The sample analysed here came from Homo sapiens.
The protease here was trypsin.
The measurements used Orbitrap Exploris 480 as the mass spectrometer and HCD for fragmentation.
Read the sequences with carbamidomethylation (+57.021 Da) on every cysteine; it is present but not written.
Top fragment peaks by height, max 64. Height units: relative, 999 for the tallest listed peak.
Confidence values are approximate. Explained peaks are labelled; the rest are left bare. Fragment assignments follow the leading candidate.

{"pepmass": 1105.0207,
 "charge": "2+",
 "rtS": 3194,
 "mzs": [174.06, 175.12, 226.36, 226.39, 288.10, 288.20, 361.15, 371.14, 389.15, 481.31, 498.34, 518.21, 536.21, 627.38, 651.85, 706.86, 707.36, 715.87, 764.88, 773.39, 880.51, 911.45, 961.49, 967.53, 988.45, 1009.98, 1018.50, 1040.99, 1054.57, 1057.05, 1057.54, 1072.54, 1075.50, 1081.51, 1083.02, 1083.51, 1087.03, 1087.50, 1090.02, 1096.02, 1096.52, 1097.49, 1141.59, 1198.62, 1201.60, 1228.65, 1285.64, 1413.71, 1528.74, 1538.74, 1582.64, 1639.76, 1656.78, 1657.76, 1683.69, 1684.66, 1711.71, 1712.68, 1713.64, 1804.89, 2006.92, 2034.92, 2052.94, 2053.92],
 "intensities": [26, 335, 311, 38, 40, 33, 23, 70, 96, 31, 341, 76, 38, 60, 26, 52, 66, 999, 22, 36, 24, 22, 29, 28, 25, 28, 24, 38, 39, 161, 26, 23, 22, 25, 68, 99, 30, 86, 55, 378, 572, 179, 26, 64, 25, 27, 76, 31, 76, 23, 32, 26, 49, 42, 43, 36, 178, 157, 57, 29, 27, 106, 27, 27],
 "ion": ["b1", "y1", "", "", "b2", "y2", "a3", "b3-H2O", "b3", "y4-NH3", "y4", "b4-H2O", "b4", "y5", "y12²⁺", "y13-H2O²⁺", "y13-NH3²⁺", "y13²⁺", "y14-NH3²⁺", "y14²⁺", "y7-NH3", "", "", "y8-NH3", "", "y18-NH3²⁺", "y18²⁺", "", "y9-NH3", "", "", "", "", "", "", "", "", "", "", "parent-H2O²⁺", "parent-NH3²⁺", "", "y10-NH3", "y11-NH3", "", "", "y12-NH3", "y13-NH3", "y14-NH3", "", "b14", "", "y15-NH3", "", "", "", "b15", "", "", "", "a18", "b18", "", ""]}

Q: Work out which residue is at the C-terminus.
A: Arginine (R)

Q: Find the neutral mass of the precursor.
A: Applying (m/z − 1.00728) × 2 yields 2208.027 Da.

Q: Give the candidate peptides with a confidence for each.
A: [+42.0106]-MNTFQDQSGSSSNREPLLR (99%)

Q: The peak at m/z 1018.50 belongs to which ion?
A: The peak at m/z 1018.50 comes from y18²⁺, that is, the last 18 residues (NTFQDQSGSSSNREPLLR), charge 2+.

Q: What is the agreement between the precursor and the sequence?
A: That is an error of +1.8 ppm, since the calculated m/z is 1105.0187.

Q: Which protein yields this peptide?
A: Nuclear receptor coactivator 4 (NCOA4, Q13772), residues 1 to 19.

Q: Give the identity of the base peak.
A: m/z 715.87 is identified as y13²⁺, representing the last 13 residues (QSGSSSNREPLLR), charge 2+.